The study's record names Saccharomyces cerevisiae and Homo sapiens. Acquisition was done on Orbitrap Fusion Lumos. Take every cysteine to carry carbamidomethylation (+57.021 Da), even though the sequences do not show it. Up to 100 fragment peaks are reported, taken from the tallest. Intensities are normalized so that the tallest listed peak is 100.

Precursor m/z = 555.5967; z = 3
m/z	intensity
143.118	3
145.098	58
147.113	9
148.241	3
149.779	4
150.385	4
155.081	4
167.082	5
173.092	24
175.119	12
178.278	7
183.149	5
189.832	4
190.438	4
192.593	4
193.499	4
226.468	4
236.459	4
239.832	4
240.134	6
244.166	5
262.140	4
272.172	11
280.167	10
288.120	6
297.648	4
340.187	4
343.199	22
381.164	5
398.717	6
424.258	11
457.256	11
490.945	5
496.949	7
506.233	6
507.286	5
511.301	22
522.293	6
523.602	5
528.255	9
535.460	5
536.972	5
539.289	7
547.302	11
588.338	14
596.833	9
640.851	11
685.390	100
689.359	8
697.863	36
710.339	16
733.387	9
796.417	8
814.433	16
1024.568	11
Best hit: TADSVS(+79.97)PLEPPTKDK
Certainty: 98%
Could also be: none close
Formula: C68H114N17O29P | Monoisotopic mass: 1663.7706 Da | Cleavages seen: 8 of 14 | Order not shown by the fragments: T1-A2, S4-S6, P7-L8, P11-K13
Labelled peaks: 147.113: y(1)+ | 262.140: y(2)+ | 588.338: y(5)+ | 685.390: y(6)+ | 343.199: y(6)++ | 814.433: y(7)+ | 1024.568: y(9)+ | 173.092: b(2)+ | 288.120: b(3)+ | 796.417: y(7)-H2O+ | 398.717: y(7)-H2O++ | 547.302: y(10)-H3PO4++ | 596.833: y(11)-H3PO4++ | 697.863: y(13)-H3PO4++ | 733.387: y(14)-H3PO4++ | 155.081: b(2)-H2O+ | 145.098: a(2)+ | 340.187: int. PLE | 424.258: int. PPTK | 539.289: int. PPTKD